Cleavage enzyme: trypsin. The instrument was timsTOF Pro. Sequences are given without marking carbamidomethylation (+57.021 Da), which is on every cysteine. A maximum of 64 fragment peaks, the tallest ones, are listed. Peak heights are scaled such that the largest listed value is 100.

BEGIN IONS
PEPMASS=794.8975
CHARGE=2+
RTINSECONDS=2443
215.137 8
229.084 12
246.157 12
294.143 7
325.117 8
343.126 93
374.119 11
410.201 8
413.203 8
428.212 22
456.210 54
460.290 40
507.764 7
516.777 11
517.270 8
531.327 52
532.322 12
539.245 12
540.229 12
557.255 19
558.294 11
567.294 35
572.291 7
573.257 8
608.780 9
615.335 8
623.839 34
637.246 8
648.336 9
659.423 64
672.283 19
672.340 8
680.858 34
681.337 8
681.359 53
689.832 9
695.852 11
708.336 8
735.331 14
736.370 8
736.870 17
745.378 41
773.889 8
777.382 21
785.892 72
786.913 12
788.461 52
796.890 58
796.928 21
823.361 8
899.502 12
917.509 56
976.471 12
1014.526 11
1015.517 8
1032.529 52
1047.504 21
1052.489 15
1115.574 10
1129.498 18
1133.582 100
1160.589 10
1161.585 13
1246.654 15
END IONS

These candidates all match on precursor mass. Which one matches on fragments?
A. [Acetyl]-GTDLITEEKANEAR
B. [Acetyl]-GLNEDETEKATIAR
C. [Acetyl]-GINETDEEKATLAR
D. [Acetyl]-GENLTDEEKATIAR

D - [Acetyl]-GENLTDEEKATIAR.

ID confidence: confident
Fragment ions:
ion	m/z
y2	246.157
y4	460.290
y5	531.327
y6	659.423
y7	788.461
y8	917.509
y9	1032.529
y9^2	516.777
y10	1133.582
y10^2	567.294
y11	1246.654
y11^2	623.839
y12^2	680.858
y13^2	745.378
b2	229.084
b3	343.126
b4	456.210
b5	557.255
b6	672.283
b10	1129.498
y8-18	899.502
y9-18	1014.526
y9-17	1015.517
y9-18^2	507.764
y10-18	1115.574
y10-18^2	558.294
y12-17^2	672.340
y13-18^2	736.370
y13-17^2	736.870
b3-18	325.117
b5-18	539.245
b5-17	540.229
a4	428.212
precursor-18^2	785.892
int. DEE	374.119
y12^2+i	681.359